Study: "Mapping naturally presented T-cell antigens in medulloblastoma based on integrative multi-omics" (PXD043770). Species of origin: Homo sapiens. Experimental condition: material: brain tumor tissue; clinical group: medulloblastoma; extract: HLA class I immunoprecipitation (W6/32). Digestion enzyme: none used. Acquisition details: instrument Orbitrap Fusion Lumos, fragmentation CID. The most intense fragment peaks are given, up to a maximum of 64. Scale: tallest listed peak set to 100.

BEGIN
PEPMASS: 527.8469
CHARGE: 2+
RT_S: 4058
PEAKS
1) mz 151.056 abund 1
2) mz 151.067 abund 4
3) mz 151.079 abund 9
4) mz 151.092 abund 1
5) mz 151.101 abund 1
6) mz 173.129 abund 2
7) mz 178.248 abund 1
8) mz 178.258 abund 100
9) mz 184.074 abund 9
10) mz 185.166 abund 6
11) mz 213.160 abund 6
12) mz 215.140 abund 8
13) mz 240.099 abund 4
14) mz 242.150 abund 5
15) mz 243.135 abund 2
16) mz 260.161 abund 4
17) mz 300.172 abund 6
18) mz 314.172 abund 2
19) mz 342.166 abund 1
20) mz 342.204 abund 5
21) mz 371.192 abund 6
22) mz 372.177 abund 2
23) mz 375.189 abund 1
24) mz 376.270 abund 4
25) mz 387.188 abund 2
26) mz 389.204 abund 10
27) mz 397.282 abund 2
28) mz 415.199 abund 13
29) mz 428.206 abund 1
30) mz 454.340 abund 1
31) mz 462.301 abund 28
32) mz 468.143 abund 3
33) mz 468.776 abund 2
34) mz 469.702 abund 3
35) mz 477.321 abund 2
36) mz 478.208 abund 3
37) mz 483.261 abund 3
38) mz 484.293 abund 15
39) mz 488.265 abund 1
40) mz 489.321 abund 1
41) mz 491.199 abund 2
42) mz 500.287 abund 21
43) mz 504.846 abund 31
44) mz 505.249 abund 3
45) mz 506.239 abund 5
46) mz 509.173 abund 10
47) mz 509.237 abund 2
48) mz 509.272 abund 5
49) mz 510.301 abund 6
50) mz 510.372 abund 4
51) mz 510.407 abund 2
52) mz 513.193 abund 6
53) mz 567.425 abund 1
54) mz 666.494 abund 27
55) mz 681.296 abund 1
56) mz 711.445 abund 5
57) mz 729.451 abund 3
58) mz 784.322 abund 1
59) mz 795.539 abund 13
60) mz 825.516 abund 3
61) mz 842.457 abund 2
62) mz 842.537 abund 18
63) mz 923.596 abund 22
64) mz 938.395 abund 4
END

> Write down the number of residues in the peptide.
9 amino acid residues.

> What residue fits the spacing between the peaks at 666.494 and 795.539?
A residue mass of 129.043, that of glutamate (E), matches the observed gap of 129.045.

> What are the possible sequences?
  VLLKIVEQI, 99%

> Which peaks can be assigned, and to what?
462.30: b8++, 666.49: b6, 923.60: b8, 842.54: y7, 795.54: b7, 389.20: y3, 213.16: b2, 371.19: y3-H2O, 185.17: a2, 342.20: internal IVE, 711.45: y6-H2O, 242.15: y2-H2O, 260.16: y2, 825.52: y7-NH3, 729.45: y6, 243.14: y2-NH3, 372.18: y3-NH3, 567.43: b5, 454.34: b4

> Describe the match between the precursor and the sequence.
Referenced to the computed m/z of 527.8472, the error is -0.5 ppm.

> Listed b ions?
b2, b4, b5, b6, b7 and b8.